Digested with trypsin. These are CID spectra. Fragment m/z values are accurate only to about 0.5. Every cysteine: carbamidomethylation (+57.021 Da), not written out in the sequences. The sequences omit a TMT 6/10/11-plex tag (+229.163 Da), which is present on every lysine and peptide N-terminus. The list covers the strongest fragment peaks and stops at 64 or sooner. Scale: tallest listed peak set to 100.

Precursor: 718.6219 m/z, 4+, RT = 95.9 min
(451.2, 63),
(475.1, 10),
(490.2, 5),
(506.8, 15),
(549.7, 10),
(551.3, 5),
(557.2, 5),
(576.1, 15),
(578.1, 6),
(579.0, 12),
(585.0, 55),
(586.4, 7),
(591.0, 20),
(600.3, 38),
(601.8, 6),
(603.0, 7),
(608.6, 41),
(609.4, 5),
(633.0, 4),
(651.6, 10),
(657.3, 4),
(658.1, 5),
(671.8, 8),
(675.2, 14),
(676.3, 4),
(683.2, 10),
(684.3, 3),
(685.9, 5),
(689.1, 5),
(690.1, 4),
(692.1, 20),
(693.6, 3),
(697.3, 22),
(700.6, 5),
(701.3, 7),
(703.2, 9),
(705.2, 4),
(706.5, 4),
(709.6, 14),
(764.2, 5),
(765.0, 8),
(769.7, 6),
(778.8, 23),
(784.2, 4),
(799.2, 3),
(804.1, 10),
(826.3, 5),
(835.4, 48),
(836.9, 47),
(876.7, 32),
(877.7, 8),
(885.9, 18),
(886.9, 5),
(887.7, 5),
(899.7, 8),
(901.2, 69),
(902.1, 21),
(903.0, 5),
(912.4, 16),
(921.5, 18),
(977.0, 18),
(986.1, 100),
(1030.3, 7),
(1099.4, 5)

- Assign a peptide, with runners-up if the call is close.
  FIPPNYHTPPYLTAEPEVTYHR - 0.99

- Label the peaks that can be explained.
  - y7(2+), 451.2
- y3, 475.1
- b2, 490.2
- b7(2+), 549.7
- y4, 576.1
- b8(2+), 600.3
- y5-H2O, 657.3
- y5, 675.2
- y5 isotope, 676.3
- y17(3+), 692.1
- b10(2+), 697.3
- b11(2+), 778.8
- y6, 804.1
- b12(2+), 835.4
- y14(2+), 836.9
- b13(2+), 885.9
- y7, 901.2
- y7 isotope, 902.1
- b14-H2O(2+), 912.4
- b14(2+), 921.5
- b15-H2O(2+), 977.0
- b15(2+), 986.1
- y8, 1030.3

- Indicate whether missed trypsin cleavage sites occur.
  No site was missed.

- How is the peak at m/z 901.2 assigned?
  Ion y7 is the peak at m/z 901.2: the last 7 residues (PEVTYHR), charge 1+.

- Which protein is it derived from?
  [Pyruvate dehydrogenase [acetyl-transferring]]-phosphatase 1, mitochondrial (Pdp1, Q3UV70), residues 384 to 405.

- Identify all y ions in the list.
  y3, y4, y5, y6, y7, y8, y14 and y17.